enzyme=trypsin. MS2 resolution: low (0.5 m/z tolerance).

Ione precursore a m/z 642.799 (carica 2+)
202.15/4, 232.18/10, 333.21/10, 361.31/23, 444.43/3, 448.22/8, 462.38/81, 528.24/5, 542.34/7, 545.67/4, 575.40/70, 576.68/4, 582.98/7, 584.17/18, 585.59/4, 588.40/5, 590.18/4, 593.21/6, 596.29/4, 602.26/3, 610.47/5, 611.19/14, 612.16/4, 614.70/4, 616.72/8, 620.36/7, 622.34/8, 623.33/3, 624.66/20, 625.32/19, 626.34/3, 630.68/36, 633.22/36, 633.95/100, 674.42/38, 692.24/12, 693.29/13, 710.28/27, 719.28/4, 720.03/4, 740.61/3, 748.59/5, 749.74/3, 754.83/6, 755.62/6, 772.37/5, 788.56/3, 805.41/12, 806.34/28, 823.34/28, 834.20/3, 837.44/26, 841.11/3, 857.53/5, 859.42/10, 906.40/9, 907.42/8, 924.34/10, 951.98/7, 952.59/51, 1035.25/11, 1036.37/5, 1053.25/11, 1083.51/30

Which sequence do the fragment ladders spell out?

Precursor neutral mass is 1283.583 Da (m/z 642.799, charge state 2+).

y series read C-terminus first; origin at water plus a proton (19.018):
y2 232.18: +213.16 = perhaps G + R, or N + V (order unknown)
y3 361.31: +129.13 = E
y4 462.38: +101.07 = T
y5 575.40: +113.02 = L/I
y6 674.42: +99.02 = V
y7 837.44: +163.02 = Y
y8 952.59: +115.15 = D
y9 1083.51: +130.92 = M
How far from the last y ion to MH+? 201.08 = perhaps N + S (order unknown)

Take a proton (1.007) as the start and read the b series from the N-terminus:
b2 202.15: +201.14 = perhaps N + S (order unknown)
b3 333.21: +131.06 = M
b4 448.22: +115.01 = D
b5 611.19: +162.97 = Y
b6 710.28: +99.09 = V
b7 823.34: +113.06 = L/I
b8 924.34: +101.00 = T
b9 1053.25: +128.91 = E
Beyond the last b ion, up to the whole peptide (MH+, less water): 213.33 = perhaps G + R, or N + V (order unknown)

These steps get as far as <201.14>MDYVLTE<213.16>, leaving the gaps open. L = Leu or Ile.

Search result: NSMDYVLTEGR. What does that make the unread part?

- NS: calculated 201.075, observed 201.14
- GR: calculated 213.123, observed 213.16
Calculated mass 1283.582 Da; observed 1283.583 Da.

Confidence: 99%
Peak labels:
- b2, 202.15
- y2, 232.18
- b3, 333.21
- y3, 361.31
- b4, 448.22
- y4, 462.38
- y9^2, 542.34
- y5, 575.40
- b5-H2O, 593.21
- b5, 611.19
- b5+i, 612.16
- p-H2O^2, 633.95
- y6, 674.42
- b6-H2O, 692.24
- b6-NH3, 693.29
- b6, 710.28
- b7-H2O, 805.41
- b7-NH3, 806.34
- b7, 823.34
- y7, 837.44
- b8-H2O, 906.40
- b8, 924.34
- y8, 952.59
- b9, 1053.25
- y9, 1083.51